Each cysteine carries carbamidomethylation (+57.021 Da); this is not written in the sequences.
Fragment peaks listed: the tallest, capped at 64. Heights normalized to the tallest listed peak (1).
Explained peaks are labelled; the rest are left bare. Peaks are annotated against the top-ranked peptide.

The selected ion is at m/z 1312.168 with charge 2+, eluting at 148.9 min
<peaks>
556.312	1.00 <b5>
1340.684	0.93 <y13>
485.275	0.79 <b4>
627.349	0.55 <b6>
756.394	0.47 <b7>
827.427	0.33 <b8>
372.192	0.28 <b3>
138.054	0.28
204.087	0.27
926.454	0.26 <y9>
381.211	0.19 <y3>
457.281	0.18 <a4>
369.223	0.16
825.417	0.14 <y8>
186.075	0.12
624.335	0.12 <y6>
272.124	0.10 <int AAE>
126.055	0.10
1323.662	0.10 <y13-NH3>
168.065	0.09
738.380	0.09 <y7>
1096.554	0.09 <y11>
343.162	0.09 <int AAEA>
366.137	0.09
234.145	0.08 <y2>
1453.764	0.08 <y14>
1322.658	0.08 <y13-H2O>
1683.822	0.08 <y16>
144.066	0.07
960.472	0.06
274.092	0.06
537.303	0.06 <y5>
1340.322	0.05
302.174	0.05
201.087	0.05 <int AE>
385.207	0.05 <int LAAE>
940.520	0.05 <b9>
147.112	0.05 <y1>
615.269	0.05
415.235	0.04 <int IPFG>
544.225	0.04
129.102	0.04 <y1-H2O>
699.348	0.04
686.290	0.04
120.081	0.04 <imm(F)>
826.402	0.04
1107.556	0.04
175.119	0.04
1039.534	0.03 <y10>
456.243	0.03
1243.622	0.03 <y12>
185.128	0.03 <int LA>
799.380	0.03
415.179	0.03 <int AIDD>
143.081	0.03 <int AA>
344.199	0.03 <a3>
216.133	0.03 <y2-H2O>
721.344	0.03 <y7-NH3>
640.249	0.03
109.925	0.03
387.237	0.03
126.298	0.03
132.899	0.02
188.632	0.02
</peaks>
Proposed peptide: [-17.0265]-QFLLAAEAIDDIPFGITSNSGVFSK
Estimated probability: 0.99
PTMs: cyclisation to pyroglutamate on the N-terminus | Molecular formula: C121H183N27O38 | Bond coverage: 20 of 24 | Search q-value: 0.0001 | From protein: Protein disulfide-isomerase (P4hb, P09103) | Position in protein: 173-197 | Species: Mus musculus | Observed mass: 2622.321 Da

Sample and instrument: Sample source (organism): Mus musculus. Protein digestion was performed with trypsin.